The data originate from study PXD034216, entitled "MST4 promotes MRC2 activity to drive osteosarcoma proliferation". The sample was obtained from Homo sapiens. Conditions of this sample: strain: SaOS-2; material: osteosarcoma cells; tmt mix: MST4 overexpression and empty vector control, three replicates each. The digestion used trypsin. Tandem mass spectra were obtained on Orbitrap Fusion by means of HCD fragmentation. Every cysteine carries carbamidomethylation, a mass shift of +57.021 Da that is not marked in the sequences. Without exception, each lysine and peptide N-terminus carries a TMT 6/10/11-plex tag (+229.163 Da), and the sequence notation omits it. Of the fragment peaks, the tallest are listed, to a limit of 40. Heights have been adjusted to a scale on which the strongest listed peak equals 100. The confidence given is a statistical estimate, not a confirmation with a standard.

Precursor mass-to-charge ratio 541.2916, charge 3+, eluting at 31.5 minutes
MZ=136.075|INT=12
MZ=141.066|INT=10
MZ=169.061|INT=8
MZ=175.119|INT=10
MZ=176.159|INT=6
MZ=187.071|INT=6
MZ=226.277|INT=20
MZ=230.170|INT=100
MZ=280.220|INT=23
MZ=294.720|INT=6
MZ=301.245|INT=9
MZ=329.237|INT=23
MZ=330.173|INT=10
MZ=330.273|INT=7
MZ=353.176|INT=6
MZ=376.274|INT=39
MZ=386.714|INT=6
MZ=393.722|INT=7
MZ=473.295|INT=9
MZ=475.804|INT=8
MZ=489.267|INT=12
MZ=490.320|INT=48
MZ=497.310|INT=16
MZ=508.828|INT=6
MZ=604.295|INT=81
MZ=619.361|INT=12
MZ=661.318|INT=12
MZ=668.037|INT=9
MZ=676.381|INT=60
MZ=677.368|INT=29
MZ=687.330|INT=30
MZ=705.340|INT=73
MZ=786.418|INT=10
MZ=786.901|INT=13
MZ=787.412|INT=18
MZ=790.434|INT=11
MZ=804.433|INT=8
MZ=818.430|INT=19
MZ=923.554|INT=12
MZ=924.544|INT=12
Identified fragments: y(1) 376.274, y(2) 490.320, y(3) 619.361, y(4) 676.381, y(5) 804.433, b(1) 329.237, b(2) 489.267, b(3) 604.295, b(4) 705.340, b(5) 818.430, y(2)-NH3 473.295, y(5)-NH3 787.412, y(5)-H2O²⁺ 393.722, b(4)-H2O 687.330, a(1) 301.245, a(5) 790.434, GE-H2O internal 169.061, GE internal 187.071, whole tag 230.170
Peptide call: VCDTLQGENK
ID confidence: secure, 99%
Alternatives: none
Modified residues: only the fixed ones; Precursor mass error: -1.1 ppm; Share of listed intensity explained: 70%; Protein's organism: Homo sapiens; Observed mass: 1620.853 Da; Stretches of unproven order: none